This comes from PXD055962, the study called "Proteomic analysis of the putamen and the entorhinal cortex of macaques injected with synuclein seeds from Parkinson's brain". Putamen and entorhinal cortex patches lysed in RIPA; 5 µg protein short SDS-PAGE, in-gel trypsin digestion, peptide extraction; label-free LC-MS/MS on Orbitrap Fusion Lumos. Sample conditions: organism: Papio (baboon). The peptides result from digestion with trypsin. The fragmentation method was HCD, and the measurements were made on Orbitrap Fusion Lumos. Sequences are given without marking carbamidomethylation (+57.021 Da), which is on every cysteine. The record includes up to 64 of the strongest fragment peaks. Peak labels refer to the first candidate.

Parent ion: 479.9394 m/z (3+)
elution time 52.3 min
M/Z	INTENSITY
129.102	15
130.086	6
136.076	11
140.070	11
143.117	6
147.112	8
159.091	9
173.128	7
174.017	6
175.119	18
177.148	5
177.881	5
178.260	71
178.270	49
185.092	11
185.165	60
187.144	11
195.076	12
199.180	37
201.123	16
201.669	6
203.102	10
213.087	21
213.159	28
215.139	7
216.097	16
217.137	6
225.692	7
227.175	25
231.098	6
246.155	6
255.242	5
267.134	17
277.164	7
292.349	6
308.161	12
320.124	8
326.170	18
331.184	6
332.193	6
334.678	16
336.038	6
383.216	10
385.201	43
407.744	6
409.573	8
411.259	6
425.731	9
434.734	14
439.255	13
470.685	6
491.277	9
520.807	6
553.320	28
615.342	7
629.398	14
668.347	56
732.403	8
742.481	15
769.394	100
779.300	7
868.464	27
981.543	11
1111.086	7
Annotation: 769.394 [y7] | 185.165 [LV-CO internal] | 668.347 [y6] | 385.201 [y7++] | 199.180 [LI-CO internal] | 553.320 [y5] | 213.159 [LV internal] | 868.464 [y8] | 227.175 [LI internal] | 213.087 [b2-H2O] | 326.170 [b3-H2O] | 175.119 [y1] | 201.123 [VT internal] | 334.678 [y6++] | 434.734 [y8++] | 439.255 [b4-H2O] | 981.543 [y9] | 187.144 [TL-CO internal] | 203.102 [a2] | 383.216 [y3] | 491.277 [y9++] | 425.731 [y8-H2O++] | 215.139 [TL internal] | 277.164 [y5++] | 173.128 [VT-CO internal] | 246.155 [y2] | 231.098 [b2]
Best match: ETLILVTN[Deamidated]GLHAR, confident
Theoretical neutral mass: 1436.7987 Da; Matched intensity: 60%; Bonds covered: 9 of 12; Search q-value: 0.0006; Measured neutral mass: 1436.796 Da; Stretches of unproven order: E1-T2, G9-L10